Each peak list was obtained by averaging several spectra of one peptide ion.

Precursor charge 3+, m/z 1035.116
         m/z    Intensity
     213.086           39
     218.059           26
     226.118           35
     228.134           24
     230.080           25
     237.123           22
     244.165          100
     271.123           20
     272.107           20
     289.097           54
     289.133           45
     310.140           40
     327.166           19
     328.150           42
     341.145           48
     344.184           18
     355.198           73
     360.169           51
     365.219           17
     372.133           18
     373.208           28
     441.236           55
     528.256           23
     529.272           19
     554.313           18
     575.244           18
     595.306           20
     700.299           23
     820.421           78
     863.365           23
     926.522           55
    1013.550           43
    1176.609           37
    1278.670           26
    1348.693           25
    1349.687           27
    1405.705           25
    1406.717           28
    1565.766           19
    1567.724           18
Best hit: C(cam)KAPDQYGDN(deam)C(cam)EVC(cam)GATYSPTELIEPK (confidence 0.90)
Modified residues: carbamidomethylation on C1, deamidation on N10, carbamidomethylation on C11 and carbamidomethylation on C14
Monoisotopic mass: 3102.3257 Da
Matched intensity: 73%
Bonds covered: 12 of 26
Stretches of unproven order: C1-K2, P4-Q6, G8-V13, A16-T17, P20-I24, P26-K27
Fragment assignments: 213.086 int(PD), 218.059 int(C(cam)G), 244.165 y2, 271.123 b2-18, 272.107 b2-17, 289.097 int(C(cam)GA), 289.133 b2, 310.140 int(PTE-18), 328.150 int(PTE), 341.145 int(PDQ), 344.184 int(TEL), 355.198 y3-18, 360.169 b3, 373.208 y3, 441.236 int(PTEL), 554.313 int(PTELI), 700.299 b6, 863.365 b7, 926.522 y8, 1013.550 y9, 1176.609 y10, 1348.693 y12, 1349.687 y12 iso1, 1405.705 y13, 1406.717 y13 iso1, 1565.766 y14

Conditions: organism=Escherichia coli. Precursor fragmentation: HCD.